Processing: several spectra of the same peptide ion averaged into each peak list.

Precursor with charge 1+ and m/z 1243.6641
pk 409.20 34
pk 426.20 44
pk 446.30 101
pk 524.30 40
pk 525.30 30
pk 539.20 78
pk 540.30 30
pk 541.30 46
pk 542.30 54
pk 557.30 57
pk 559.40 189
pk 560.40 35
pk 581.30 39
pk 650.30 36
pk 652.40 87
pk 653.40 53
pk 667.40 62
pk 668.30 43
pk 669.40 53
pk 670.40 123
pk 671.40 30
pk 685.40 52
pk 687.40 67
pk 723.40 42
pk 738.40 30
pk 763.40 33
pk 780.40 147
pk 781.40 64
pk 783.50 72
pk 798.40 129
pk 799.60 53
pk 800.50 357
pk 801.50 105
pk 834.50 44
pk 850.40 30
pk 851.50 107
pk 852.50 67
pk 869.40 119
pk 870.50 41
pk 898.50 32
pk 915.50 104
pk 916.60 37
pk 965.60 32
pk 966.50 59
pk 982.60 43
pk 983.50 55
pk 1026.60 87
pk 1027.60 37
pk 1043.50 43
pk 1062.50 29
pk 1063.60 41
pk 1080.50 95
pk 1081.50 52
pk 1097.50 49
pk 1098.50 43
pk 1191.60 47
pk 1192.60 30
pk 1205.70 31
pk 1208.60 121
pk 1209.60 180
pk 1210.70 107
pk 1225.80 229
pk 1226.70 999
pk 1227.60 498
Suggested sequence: SLQDLQLANNK
Confidence in the match: 0.99
Could also be: -
Molecular formula: C52H90N16O19; Theoretical neutral mass: 1242.6568 Da; Protein's organism: Rattus norvegicus; Residues whose order the peaks leave open: S1-Q3, L5-Q6, N9-K11
Fragment assignments:
pk 409.20 34 = ?
pk 426.20 44 = ?
pk 446.30 101 = y4
pk 524.30 40 = ?
pk 525.30 30 = ?
pk 539.20 78 = ?
pk 540.30 30 = ?
pk 541.30 46 = ?
pk 542.30 54 = ?
pk 557.30 57 = ?
pk 559.40 189 = y5
pk 560.40 35 = y5 13C
pk 581.30 39 = ?
pk 650.30 36 = ?
pk 652.40 87 = ?
pk 653.40 53 = ?
pk 667.40 62 = b6-H2O
pk 668.30 43 = ?
pk 669.40 53 = ?
pk 670.40 123 = y6-NH3
pk 671.40 30 = y6-NH3 13C
pk 685.40 52 = ?
pk 687.40 67 = ?
pk 723.40 42 = ?
pk 738.40 30 = ?
pk 763.40 33 = ?
pk 780.40 147 = b7-H2O
pk 781.40 64 = b7-H2O 13C
pk 783.50 72 = ?
pk 798.40 129 = b7
pk 799.60 53 = b7 13C
pk 800.50 357 = y7
pk 801.50 105 = y7 13C
pk 834.50 44 = ?
pk 850.40 30 = ?
pk 851.50 107 = b8-H2O
pk 852.50 67 = b8-H2O 13C
pk 869.40 119 = b8
pk 870.50 41 = b8 13C
pk 898.50 32 = ?
pk 915.50 104 = y8
pk 916.60 37 = y8 13C
pk 965.60 32 = ?
pk 966.50 59 = ?
pk 982.60 43 = ?
pk 983.50 55 = ?
pk 1026.60 87 = ?
pk 1027.60 37 = ?
pk 1043.50 43 = ?
pk 1062.50 29 = ?
pk 1063.60 41 = ?
pk 1080.50 95 = ?
pk 1081.50 52 = ?
pk 1097.50 49 = ?
pk 1098.50 43 = ?
pk 1191.60 47 = ?
pk 1192.60 30 = ?
pk 1205.70 31 = ?
pk 1208.60 121 = ?
pk 1209.60 180 = ?
pk 1210.70 107 = ?
pk 1225.80 229 = ?
pk 1226.70 999 = precursor-NH3
pk 1227.60 498 = ?

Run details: The sample derives from Rattus norvegicus. For these spectra the fragmentation method was CID. Low-resolution MS/MS; allow 0.5 m/z on fragment masses.